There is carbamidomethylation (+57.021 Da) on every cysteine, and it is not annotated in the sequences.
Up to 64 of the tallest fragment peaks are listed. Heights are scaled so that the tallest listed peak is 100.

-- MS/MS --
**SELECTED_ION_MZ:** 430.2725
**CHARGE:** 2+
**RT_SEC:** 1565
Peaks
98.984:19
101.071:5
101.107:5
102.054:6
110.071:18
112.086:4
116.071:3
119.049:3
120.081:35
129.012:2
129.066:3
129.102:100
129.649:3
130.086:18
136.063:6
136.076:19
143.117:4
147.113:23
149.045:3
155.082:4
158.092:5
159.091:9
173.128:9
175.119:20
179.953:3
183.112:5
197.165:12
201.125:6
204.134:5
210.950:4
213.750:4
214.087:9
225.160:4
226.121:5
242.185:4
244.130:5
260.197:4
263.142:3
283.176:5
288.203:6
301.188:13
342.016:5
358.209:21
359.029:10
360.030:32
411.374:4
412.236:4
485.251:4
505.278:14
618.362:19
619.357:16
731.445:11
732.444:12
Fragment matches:
147.11: y1
204.13: y2
301.19: y3
358.21: y4
505.28: y5
618.36: y6
731.45: y7
242.19: b2
129.10: y1-H2O
130.09: y1-NH3
283.18: y3-H2O
225.16: b2-NH3
101.11: a1
120.08: immonium F
Call: KILFGPGK (very strong)
Modifications: none; Chemical formula: C42H70N10O9; Intensity explained: 48%; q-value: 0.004; Measured neutral mass: 858.530 Da; Specificity: one end was not made by the enzyme; Residues whose order the peaks leave open: none

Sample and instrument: The proteins had been digested by trypsin. Acquisition instrument: Orbitrap Fusion Lumos.